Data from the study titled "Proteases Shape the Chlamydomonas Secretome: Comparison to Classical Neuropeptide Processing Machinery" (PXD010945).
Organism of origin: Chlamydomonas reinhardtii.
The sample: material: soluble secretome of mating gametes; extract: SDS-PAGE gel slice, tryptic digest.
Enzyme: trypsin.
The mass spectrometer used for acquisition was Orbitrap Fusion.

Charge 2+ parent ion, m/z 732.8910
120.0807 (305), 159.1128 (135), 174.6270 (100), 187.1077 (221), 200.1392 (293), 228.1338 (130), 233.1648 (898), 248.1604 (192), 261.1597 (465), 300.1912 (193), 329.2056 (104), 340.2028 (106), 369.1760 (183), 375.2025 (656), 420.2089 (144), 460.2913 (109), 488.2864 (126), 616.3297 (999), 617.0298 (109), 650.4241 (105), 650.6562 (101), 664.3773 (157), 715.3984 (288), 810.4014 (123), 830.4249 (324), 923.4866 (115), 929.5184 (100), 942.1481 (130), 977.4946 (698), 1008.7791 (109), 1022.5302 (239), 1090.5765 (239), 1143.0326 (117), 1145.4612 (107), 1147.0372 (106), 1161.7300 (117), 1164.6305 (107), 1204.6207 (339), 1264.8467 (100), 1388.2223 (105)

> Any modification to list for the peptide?
No, nothing to report.

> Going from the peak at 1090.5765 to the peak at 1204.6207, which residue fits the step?
The residue matching the gap of 114.0442 is asparagine (N), residue mass 114.0429.

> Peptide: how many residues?
Length: 13 residues.

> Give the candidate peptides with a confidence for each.
1) FINLFDVPVGDTK, 0.99

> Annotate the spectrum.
[(248.1604, "y2 +TK"), (420.2089, "y4 +GD"), (616.3297, "y6 +PV"), (715.3984, "y7 +V"), (830.4249, "y8 +D"), (977.4946, "y9 +F"), (1090.5765, "y10 +L"), (1204.6207, "y11 +N"), (261.1597, "b2 +FI"), (375.2025, "b3 +N"), (488.2864, "b4 +L"), (233.1648, "a2"), (460.2913, "a4"), (200.1392, "int. IN-CO"), (228.1338, "int. IN"), (369.1760, "int. PVGD"), (120.0807, "immonium F")]

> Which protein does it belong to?
Arylsulfatase (CHLRE_10g431800v5, A8IB85), residues 182 to 194.

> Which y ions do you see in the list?
y2, y4, y6, y7, y8, y9, y10 and y11.

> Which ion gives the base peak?
The peak at m/z 616.3297 comes from y6, that is, the last 6 residues (PVGDTK), charge 1+.